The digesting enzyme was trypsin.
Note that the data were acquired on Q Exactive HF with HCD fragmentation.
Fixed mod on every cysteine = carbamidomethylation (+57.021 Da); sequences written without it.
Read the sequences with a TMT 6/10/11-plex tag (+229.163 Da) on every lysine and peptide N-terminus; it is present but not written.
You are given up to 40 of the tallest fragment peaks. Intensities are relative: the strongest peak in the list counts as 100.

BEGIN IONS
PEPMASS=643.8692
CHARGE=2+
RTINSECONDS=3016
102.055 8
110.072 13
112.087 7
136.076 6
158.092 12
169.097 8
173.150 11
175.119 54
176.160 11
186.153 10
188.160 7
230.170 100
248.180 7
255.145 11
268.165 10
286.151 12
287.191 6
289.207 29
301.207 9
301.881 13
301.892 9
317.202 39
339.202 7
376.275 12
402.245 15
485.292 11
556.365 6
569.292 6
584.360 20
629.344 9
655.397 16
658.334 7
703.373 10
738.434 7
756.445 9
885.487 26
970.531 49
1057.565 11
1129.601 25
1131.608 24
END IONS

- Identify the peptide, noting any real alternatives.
  SPAVATEVQR
Confidence: confident
Close rivals: none in contention

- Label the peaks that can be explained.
  102.055	immonium E
112.087	immonium R-NH3
158.092	y1-NH3
169.097	internal-PA
175.119	y1
230.170	intact tag
268.165	internal-PAV
286.151	y2-NH3
289.207	a1
317.202	b1
339.202	internal-PAVA
402.245	y3
485.292	b3
556.365	a4
569.292	internal-PAVATE
584.360	b4
655.397	b5
703.373	y6
738.434	b6-H2O
756.445	b6
885.487	b7
970.531	y9

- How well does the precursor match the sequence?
  Compared with the calculated m/z (643.8669), the error amounts to +3.5 ppm.

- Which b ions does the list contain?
  b1, b3, b4, b5, b6 and b7.

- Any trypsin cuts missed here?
  No missed sites.